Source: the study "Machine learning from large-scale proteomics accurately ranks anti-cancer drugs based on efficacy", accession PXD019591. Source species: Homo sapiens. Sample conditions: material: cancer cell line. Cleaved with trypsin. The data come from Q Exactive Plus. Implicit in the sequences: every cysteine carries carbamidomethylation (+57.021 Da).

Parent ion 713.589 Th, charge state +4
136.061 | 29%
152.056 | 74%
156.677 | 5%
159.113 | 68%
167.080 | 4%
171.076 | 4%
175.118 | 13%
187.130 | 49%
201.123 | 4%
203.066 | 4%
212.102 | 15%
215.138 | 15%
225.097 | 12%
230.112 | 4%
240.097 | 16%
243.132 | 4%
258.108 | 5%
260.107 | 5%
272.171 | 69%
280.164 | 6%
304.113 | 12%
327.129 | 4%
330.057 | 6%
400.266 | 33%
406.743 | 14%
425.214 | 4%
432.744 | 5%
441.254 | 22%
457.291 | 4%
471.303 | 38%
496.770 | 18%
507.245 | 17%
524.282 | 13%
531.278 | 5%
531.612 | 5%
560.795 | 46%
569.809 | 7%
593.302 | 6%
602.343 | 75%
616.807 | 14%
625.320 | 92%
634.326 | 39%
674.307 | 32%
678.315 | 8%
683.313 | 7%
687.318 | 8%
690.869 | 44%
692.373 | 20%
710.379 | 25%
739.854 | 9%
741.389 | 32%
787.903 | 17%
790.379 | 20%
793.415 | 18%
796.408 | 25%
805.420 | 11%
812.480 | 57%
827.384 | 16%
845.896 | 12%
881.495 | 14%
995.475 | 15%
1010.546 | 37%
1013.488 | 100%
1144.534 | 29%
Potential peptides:
1) SVISHSVTSDMQTIEQES[Phospho]PIMAKPR, 0.99
Modifications: phosphorylation on S18
Share of listed intensity explained: 70%
Cleavages seen: 13 of 24
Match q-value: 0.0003
Source protein: ADP-ribosylation factor GTPase-activating protein 3 (ARFGAP3, Q9NP61)
Observed mass: 2850.327 Da
Labelled peaks: 175.118 = y1 +R; 272.171 = y2 +P; 400.266 = y3 +K; 471.303 = y4 +A; 602.343 = y5 +M; 812.480 = y7 +PI; 406.743 = y7 2+; 683.313 = y11 2+; 739.854 = y12 2+ +I; 790.379 = y13 2+ +T; 524.282 = b5; 710.379 = b7 +SV; 1013.488 = b10 +TSD; 507.245 = b10 2+; 1144.534 = b11 +M; 687.318 = b13 2+ +QT; 881.495 = y8-H3PO4; 441.254 = y8-H3PO4 2+; 1010.546 = y9-H3PO4; 569.809 = y10-H3PO4 2+; 634.326 = y11-H3PO4 2+; 674.307 = y11-H2O 2+; 690.869 = y12-H3PO4 2+; 741.389 = y13-H3PO4 2+; 805.420 = y14-H3PO4 2+; 845.896 = y14-NH3 2+; 593.302 = b6-H2O; 692.373 = b7-H2O; 793.415 = b8-H2O; 995.475 = b10-H2O; 678.315 = b13-H2O 2+; 159.113 = a2; 201.123 = internal IS; 203.066 = internal SD; 212.102 = internal QT-H2O; 215.138 = internal TI; 225.097 = internal SH; 230.112 = internal QT; 240.097 = internal EQ-H2O; 243.132 = internal IE; 258.108 = internal EQ; 260.107 = internal MQ; 304.113 = internal TSD; 425.214 = internal ISHS